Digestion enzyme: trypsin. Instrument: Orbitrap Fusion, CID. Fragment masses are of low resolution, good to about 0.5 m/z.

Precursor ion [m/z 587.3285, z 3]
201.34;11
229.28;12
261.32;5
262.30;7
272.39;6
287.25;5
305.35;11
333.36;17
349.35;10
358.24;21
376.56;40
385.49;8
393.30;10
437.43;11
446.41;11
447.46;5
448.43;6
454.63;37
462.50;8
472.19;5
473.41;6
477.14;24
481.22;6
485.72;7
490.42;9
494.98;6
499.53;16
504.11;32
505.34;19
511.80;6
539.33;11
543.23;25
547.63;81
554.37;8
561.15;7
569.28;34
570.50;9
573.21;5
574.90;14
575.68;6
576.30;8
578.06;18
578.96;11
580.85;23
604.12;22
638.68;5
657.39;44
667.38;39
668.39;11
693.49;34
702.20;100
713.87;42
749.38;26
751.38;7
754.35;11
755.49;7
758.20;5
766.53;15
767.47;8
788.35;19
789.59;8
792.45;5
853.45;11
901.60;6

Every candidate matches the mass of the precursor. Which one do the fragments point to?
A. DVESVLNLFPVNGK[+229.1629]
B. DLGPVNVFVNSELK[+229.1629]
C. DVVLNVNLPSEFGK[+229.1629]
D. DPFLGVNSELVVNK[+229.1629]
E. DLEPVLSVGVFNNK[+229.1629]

E
Matched b and y ions by option: 2 for A, 3 for B, 7 for C, 3 for D and 15 for E.

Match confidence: 0.99
Interpreted peaks: y2 (490.42), y4 (751.38), y6²⁺ (454.63), y7²⁺ (504.11), y8²⁺ (547.63), y9²⁺ (604.12), y11²⁺ (702.20), y12²⁺ (766.53), b2 (229.28), b3 (358.24), b5 (554.37), b6 (667.38), b7 (754.35), b8 (853.45), y2-NH3 (473.41), a2 (201.34), y1 or y4²⁺ (376.56), b6 13C (668.39)